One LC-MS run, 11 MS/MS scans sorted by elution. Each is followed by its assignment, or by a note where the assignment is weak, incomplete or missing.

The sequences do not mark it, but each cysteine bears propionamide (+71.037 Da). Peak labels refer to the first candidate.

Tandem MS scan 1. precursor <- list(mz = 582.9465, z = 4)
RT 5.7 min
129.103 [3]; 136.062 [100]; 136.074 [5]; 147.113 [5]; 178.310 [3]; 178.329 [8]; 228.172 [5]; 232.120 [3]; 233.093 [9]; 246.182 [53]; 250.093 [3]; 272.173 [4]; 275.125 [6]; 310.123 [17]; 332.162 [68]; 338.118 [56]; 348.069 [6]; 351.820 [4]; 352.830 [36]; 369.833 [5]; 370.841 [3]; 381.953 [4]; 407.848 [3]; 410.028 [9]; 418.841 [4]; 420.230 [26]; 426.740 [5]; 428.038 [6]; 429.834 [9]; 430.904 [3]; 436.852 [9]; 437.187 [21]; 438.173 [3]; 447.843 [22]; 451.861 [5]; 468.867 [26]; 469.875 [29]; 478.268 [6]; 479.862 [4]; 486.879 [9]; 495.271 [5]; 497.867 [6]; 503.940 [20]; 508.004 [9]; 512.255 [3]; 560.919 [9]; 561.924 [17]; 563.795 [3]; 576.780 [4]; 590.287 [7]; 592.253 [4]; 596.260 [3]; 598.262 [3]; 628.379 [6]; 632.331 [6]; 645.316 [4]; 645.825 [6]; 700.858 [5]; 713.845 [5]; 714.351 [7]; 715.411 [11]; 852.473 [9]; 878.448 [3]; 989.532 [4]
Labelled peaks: nothing assigned
Assignment: no reliable match

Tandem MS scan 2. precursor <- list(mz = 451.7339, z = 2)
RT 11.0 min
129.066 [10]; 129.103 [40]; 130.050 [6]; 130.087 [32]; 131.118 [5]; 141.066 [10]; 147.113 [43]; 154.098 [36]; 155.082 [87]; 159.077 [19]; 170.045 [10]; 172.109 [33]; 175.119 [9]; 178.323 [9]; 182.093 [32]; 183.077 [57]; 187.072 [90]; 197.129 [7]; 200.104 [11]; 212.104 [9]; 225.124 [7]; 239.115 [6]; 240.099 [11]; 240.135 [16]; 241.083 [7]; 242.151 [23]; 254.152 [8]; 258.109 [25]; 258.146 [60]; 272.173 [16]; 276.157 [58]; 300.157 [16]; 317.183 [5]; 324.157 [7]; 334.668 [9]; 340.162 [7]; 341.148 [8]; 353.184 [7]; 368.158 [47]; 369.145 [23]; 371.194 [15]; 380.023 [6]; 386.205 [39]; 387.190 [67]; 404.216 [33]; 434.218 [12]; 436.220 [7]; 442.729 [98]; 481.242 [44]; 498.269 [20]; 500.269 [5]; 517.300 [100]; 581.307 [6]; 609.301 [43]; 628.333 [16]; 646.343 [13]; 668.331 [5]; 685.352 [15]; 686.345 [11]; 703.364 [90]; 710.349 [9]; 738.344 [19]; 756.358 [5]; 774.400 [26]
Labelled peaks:
* 147.113 = y1 +K
* 276.157 = y2 +E
* 404.216 = y3 +Q
* 517.300 = y4 +L
* 646.343 = y5 +E
* 703.364 = y6 +G
* 774.400 = y7 +A
* 200.104 = b2 +QA
* 756.358 = b7
* 129.103 = y1-H2O
* 130.087 = y1-NH3
* 258.146 = y2-H2O
* 386.205 = y3-H2O
* 387.190 = y3-NH3
* 500.269 = y4-NH3
* 628.333 = y5-H2O
* 685.352 = y6-H2O
* 686.345 = y6-NH3
* 182.093 = b2-H2O
* 183.077 = b2-NH3
* 239.115 = b3-H2O
* 240.099 = b3-NH3
* 368.158 = b4-H2O
* 369.145 = b4-NH3
* 481.242 = b5-H2O
* 609.301 = b6-H2O
* 738.344 = b7-H2O
* 172.109 = a2
* 442.729 = parent-H2O²⁺
* 129.066 = int(AG)
* 159.077 = int(GE-CO)
* 187.072 = int(GE)
* 242.151 = int(LQ)
* 258.109 = int(QE)
* 300.157 = int(GEL)
* 353.184 = int(ELQ-H2O)
* 371.194 = int(ELQ)
Assignment: QAGELQEK (99%)

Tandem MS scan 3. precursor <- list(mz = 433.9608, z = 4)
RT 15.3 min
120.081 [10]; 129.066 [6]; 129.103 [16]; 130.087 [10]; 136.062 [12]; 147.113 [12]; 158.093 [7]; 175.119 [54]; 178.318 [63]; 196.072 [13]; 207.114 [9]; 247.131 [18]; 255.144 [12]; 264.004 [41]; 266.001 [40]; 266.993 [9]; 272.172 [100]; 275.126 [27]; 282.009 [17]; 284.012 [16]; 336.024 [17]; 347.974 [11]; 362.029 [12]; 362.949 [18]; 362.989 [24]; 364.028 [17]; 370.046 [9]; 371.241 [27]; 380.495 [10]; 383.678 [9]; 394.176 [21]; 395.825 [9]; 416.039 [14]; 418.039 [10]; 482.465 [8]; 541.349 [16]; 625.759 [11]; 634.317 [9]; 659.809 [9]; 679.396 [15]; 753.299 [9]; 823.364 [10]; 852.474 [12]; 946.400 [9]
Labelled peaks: nothing assigned
Assignment: no reliable match

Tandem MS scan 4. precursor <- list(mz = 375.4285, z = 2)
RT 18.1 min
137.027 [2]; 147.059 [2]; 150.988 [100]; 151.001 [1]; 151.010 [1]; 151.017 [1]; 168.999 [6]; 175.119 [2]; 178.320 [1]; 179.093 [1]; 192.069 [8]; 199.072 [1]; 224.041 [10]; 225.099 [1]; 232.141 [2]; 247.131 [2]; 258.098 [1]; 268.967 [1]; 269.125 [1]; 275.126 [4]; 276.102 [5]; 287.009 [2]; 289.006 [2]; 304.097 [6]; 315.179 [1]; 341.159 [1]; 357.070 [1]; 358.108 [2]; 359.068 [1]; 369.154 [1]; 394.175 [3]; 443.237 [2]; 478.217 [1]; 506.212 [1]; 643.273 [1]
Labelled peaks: nothing assigned
Assignment: unknown

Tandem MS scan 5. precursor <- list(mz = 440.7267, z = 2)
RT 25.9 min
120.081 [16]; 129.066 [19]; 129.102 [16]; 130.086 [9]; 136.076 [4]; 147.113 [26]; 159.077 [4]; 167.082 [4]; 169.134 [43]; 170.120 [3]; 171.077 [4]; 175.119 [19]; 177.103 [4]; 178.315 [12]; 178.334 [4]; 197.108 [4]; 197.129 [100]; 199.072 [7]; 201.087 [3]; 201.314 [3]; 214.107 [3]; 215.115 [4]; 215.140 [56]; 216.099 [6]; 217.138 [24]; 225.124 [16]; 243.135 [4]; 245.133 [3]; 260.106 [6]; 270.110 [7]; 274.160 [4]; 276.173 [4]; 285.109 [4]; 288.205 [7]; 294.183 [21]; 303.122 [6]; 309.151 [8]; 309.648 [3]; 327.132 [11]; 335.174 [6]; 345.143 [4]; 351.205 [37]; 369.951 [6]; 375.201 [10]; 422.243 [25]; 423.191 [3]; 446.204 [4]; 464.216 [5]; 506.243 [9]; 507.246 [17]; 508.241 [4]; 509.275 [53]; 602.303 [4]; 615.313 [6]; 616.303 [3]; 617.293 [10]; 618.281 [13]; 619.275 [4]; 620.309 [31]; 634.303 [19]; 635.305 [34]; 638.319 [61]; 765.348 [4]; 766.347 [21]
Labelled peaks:
* 147.113 = y1 +K
* 294.183 = y2 +F
* 351.205 = y3 +G
* 422.243 = y4 +A
* 509.275 = y5 +S
* 638.319 = y6 +E
* 243.135 = b2 +EI
* 129.102 = y1-H2O
* 130.086 = y1-NH3
* 276.173 = y2-H2O
* 620.309 = y6-H2O
* 225.124 = b2-H2O
* 215.140 = a2
* 216.099 = int(SAG)
* 345.143 = int(ESAG)
* 120.081 = immonium F
Assignment: EIESAGFK (98%)
Likely co-fragmented peptide: LMQMAER, 2+, precursor 439.72. Ions: y1 175.119, b2 245.133, y3 375.201, y4 506.243, y5 634.303, y6 765.348

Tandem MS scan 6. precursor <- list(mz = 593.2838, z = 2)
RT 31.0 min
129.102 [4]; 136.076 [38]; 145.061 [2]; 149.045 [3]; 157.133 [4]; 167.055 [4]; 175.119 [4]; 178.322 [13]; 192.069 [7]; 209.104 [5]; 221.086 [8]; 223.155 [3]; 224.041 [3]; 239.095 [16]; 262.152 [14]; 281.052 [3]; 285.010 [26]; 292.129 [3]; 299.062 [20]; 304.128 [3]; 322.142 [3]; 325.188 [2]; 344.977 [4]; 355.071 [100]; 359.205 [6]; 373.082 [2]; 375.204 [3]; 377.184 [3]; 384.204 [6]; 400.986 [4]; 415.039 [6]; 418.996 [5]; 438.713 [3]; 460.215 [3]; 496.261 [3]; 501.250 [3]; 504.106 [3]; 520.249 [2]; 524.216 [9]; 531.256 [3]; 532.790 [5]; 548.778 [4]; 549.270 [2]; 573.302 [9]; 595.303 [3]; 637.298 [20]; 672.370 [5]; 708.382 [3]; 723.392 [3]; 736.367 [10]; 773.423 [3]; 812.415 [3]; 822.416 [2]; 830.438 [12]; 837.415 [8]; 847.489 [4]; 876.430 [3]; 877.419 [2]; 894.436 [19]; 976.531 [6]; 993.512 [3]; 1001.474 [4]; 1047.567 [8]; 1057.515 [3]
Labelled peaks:
* 175.119 = y1 +R
* 262.152 = y2 +S
* 524.216 = y4 +M[+15.9949]D
* 637.298 = y5 +I
* 736.367 = y6 +V
* 837.415 = y7 +T
* 894.436 = y8 +G
* 292.129 = b3 +GAY
* 549.270 = b6 +GTV
* 460.215 = y4-CH4SO
* 573.302 = y5-CH4SO
* 672.370 = y6-CH4SO
* 830.438 = y8-CH4SO
* 876.430 = y8-H2O
* 438.713 = y8-H2O²⁺
* 520.249 = y9-H2O²⁺
* 531.256 = b6-H2O
* 304.128 = int(YGT-H2O)
* 322.142 = int(YGT)
* 136.076 = immonium Y
Assignment: GAYGTVIM[+15.9949]DSR (99%)

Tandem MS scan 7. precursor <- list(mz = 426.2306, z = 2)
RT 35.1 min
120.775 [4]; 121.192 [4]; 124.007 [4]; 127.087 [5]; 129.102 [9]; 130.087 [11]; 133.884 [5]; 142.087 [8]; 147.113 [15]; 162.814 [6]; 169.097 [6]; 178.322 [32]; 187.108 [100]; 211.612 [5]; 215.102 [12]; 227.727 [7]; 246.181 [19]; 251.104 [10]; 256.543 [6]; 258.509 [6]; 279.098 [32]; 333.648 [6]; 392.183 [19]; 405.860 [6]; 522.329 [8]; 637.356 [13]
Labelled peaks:
* 147.113 = y1 +K
* 246.181 = y2 +V
* 522.329 = y4 +YI
* 637.356 = y5 +D
* 215.102 = b2 +DV
* 129.102 = y1-H2O
* 130.087 = y1-NH3
* 187.108 = a2
* 251.104 = int(DY-CO)
* 279.098 = int(DY)
* 392.183 = int(DYI)
Assignment: DVDYIVK (70%) or other (30%)

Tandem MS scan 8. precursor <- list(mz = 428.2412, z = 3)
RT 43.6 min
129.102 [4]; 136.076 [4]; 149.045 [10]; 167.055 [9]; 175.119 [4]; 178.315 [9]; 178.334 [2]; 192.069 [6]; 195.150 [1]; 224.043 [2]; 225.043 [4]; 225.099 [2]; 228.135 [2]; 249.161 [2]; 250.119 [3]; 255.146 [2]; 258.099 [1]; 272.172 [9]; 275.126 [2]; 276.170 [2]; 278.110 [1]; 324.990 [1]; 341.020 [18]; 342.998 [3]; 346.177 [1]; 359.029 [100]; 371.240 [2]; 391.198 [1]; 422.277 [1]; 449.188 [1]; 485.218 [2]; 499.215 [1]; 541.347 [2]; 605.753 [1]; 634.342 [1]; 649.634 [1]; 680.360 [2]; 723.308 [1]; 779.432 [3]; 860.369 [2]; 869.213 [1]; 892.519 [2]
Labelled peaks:
* 680.360 = y6
* 779.432 = y7 +V
* 892.519 = y8 +L
* 276.170 = b2 +KF
* 391.198 = b3 +D
* 129.102 = y1-H2O
Assignment: KFDLVISFGEK (50%) or other (50%)

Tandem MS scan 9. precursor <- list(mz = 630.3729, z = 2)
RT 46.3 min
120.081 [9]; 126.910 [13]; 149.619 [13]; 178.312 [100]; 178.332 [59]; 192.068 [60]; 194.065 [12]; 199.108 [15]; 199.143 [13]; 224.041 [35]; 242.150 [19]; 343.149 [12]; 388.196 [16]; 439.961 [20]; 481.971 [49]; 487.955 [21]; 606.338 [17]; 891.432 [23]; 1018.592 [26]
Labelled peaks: nothing assigned
Assignment: no peptide assigned

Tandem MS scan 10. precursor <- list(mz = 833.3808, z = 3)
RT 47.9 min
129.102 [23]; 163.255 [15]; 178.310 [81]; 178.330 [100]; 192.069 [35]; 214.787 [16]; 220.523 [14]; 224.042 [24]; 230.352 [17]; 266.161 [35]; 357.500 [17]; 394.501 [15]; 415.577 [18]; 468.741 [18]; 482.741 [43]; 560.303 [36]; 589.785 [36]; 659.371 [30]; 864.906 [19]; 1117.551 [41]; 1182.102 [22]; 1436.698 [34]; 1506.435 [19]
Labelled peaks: nothing assigned
Assignment: unassigned

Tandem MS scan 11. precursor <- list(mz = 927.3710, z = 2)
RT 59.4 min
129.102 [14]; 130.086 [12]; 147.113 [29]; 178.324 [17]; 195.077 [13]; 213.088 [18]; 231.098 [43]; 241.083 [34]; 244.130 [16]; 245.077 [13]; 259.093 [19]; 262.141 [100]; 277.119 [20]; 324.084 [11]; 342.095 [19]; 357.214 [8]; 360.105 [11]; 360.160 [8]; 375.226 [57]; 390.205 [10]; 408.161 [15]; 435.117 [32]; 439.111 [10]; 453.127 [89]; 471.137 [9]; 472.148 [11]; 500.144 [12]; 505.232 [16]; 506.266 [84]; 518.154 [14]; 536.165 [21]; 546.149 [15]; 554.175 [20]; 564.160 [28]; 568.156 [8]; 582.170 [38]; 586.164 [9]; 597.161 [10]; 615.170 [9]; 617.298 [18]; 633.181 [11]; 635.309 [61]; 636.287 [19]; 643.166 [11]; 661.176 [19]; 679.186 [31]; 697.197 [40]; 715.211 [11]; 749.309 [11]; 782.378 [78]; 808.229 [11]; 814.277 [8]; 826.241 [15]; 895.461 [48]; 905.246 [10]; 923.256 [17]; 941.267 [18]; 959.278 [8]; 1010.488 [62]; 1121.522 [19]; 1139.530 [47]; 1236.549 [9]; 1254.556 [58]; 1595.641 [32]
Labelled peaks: nothing assigned
Assignment: unknown

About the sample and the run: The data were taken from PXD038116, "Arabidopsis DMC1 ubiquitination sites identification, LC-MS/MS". The digest was prepared with trypsin. Note that the instrument was Orbitrap Fusion Lumos.